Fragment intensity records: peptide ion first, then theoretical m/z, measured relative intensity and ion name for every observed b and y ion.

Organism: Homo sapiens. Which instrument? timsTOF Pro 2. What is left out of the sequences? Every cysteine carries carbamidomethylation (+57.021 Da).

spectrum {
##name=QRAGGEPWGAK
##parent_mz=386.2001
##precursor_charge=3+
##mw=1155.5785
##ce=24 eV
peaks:
275.171: 99 <y3>;
356.204: 100 <b3>;
413.226: 88 <b4>;
461.251: 77 <y4>;
470.247: 57 <b5>;
514.767: 76 <y10++>;
558.303: 34 <y5>;
599.290: 63 <b6>
}

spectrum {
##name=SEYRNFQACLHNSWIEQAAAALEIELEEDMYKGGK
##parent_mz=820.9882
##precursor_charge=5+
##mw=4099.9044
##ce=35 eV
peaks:
649.800: 13 <y11++>;
706.342: 100 <y12++>;
760.839: 49 <b12++>;
770.864: 66 <y13++>;
797.358: 60 <b6>;
827.406: 44 <y14++>;
862.924: 59 <y15++>;
897.394: 86 <b14++>;
933.961: 53 <y17++>;
953.936: 55 <b15++>;
969.480: 59 <y18++>;
1018.458: 62 <b16++>;
1056.467: 30 <y9>;
1189.043: 47 <b20++>;
1224.561: 40 <b21++>;
1269.568: 47 <b10>;
1298.593: 40 <y11>;
1540.720: 34 <y13>
}

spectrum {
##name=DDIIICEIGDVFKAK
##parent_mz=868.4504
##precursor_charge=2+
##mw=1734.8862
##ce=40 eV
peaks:
218.150: 58 <y2>;
344.145: 82 <b3>;
346.245: 47 <y3>;
457.229: 100 <b4>;
493.313: 51 <y4>;
570.313: 74 <b5>;
592.382: 61 <y5>;
707.409: 45 <y6>;
730.344: 12 <b6>;
764.430: 52 <y7>;
859.387: 57 <b7>;
877.514: 37 <y8>;
972.471: 39 <b8>;
1006.557: 42 <y9>;
1144.519: 28 <b10>;
1166.587: 56 <y10>;
1243.588: 19 <b11>;
1279.672: 82 <y11>;
1390.656: 28 <b12>;
1392.755: 29 <y12>
}

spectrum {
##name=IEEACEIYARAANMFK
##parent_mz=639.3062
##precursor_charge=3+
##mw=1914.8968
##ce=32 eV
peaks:
243.134: 23 <b2>;
294.181: 23 <y2>;
372.177: 28 <b3>;
425.222: 16 <y3>;
443.214: 11 <b4>;
536.274: 20 <y9++>;
539.265: 2 <y4>;
592.816: 31 <y10++>;
603.244: 17 <b5>;
610.302: 26 <y5>;
657.337: 21 <y11++>;
681.339: 32 <y6>;
732.287: 14 <b6>;
737.352: 40 <y12++>;
772.871: 82 <y13++>;
811.869: 13 <b14++>;
837.392: 92 <y14++>;
837.440: 6 <y7>;
845.371: 16 <b7>;
885.403: 12 <b15++>;
901.914: 100 <y15++>;
908.477: 19 <y8>;
1071.540: 10 <y9>;
1184.625: 10 <y10>;
1313.667: 7 <y11>
}

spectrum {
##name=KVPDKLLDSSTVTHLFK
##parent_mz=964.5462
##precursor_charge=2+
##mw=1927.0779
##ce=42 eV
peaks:
407.265: 70 <y3>;
440.250: 44 <b4>;
544.324: 83 <y4>;
568.345: 58 <b5>;
645.372: 93 <y5>;
681.429: 81 <b6>;
909.540: 100 <b8>;
1019.552: 65 <y9>;
1083.604: 32 <b10>;
1134.579: 40 <y10>
}

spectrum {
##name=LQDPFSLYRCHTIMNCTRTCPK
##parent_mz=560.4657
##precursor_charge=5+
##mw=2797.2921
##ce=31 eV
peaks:
242.150: 33 <b2>;
244.166: 39 <y2>;
357.177: 67 <b3>;
518.737: 21 <y8++>;
560.793: 76 <b9++>;
584.257: 100 <y9++>;
640.799: 29 <y10++>;
661.345: 40 <y5>;
816.404: 52 <b13++>;
922.423: 35 <y7>;
1036.466: 31 <y8>;
1055.992: 33 <y16++>;
1099.508: 48 <y17++>;
1167.507: 30 <y9>
}

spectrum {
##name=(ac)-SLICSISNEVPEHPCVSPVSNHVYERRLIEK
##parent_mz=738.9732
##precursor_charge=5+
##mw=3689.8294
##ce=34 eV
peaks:
243.134: 44 <b2>;
356.218: 100 <b3>;
407.767: 31 <y6++>;
516.249: 43 <b4>;
603.281: 46 <b5>;
671.883: 34 <y10++>;
716.365: 21 <b6>;
728.905: 54 <y11++>;
772.421: 26 <y12++>;
803.383: 30 <b14++>;
803.397: 64 <b7>;
814.526: 8 <y6>;
821.955: 42 <y13++>;
870.481: 48 <y14++>;
913.997: 25 <y15++>;
917.440: 45 <b8>;
1043.547: 32 <y17++>;
1046.482: 22 <b9>;
1092.073: 43 <y18++>;
1160.603: 25 <y19++>;
1225.124: 32 <y20++>;
1273.650: 28 <y21++>
}

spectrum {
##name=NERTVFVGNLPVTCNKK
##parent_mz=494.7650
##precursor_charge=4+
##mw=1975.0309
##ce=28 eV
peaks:
389.251: 35 <y3>;
400.194: 23 <b3>;
423.727: 53 <b7++>;
423.729: 51 <y7++>;
480.271: 47 <y8++>;
501.242: 96 <b4>;
537.292: 37 <y9++>;
549.281: 21 <y4>;
565.801: 49 <b10++>;
565.803: 39 <y10++>;
600.310: 63 <b5>;
615.337: 8 <y11++>;
650.329: 29 <y5>;
747.378: 93 <b6>;
749.397: 25 <y6>;
846.447: 100 <b7>;
846.450: 71 <y7>;
903.468: 24 <b8>;
1017.511: 21 <b9>;
1130.595: 18 <b10>;
1130.599: 20 <y10>
}

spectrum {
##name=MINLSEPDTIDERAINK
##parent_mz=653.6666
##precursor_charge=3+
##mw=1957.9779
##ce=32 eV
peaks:
245.132: 63 <b2>;
359.175: 57 <b3>;
423.227: 33 <y7++>;
479.769: 74 <y8++>;
530.293: 87 <y9++>;
636.333: 85 <y11++>;
700.854: 75 <y12++>;
730.421: 48 <y6>;
744.370: 100 <y13++>;
785.386: 66 <b7>;
800.912: 63 <y14++>;
845.448: 74 <y7>;
857.934: 87 <y15++>;
900.413: 49 <b8>;
914.476: 62 <y16++>;
958.532: 36 <y8>;
1059.579: 33 <y9>;
1271.659: 45 <y11>;
1487.734: 33 <y13>
}

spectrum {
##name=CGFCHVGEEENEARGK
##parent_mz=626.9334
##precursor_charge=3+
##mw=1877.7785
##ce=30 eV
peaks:
331.612: 79 <b5++>;
365.128: 41 <b3>;
402.204: 57 <y7++>;
409.657: 37 <b7++>;
431.272: 43 <y4>;
466.725: 52 <y8++>;
474.179: 59 <b8++>;
525.158: 29 <b4>;
538.700: 76 <b9++>;
559.757: 81 <y10++>;
560.315: 25 <y5>;
603.221: 36 <b10++>;
609.291: 39 <y11++>;
662.217: 35 <b5>;
674.358: 59 <y6>;
677.821: 100 <y12++>;
757.836: 41 <y13++>;
761.286: 55 <b6>;
803.401: 45 <y7>;
818.307: 12 <b7>;
831.370: 63 <y14++>;
838.333: 12 <b14++>;
859.881: 41 <y15++>;
1061.486: 28 <y9>;
1118.507: 31 <y10>;
1217.576: 35 <y11>;
1319.478: 41 <b11>;
1448.521: 31 <b12>
}